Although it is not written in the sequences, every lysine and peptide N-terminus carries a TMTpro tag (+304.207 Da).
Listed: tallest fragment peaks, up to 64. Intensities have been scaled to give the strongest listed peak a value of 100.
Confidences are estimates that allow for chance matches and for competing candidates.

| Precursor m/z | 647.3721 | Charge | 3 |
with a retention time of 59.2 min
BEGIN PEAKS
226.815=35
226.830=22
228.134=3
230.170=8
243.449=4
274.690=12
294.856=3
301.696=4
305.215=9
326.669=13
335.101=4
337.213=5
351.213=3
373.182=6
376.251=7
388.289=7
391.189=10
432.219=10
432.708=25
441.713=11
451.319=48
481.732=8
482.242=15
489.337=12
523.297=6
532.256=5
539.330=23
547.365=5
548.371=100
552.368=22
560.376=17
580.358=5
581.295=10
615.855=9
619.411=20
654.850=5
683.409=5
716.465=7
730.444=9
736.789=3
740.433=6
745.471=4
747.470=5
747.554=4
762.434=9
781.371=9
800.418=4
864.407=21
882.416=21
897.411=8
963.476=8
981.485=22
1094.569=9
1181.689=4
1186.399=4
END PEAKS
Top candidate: M(ox)EAETVIVQAPK (high, 99%)
Mods: oxidation on M1
Calculated monoisotopic mass: 1939.0945 Da
Share of listed intensity explained: 46%
Cleavages seen: 9 of 11
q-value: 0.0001
Organism: Bdellovibrio bacteriovorus
Order taken from the database: M1-E2, A3-E4
Peak assignments: 228.13: int VQ | 274.69: y2(2+) | 301.70: y3-NH3(2+) | 305.22: tag ion | 451.32: y1 | 548.37: y2 | 581.30: b2 | 619.41: y3 | 730.44: y4-NH3 | 747.47: y4 | 781.37: b4 | 864.41: b5-H2O | 882.42: b5 | 963.48: b6-H2O | 981.49: b6 | 1094.57: b7

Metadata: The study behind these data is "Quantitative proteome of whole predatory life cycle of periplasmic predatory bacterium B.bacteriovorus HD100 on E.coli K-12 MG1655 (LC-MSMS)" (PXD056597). Biological source: Bdellovibrio bacteriovorus HD100. Proteolysis was carried out with trypsin. These spectra were measured on Orbitrap Fusion Lumos.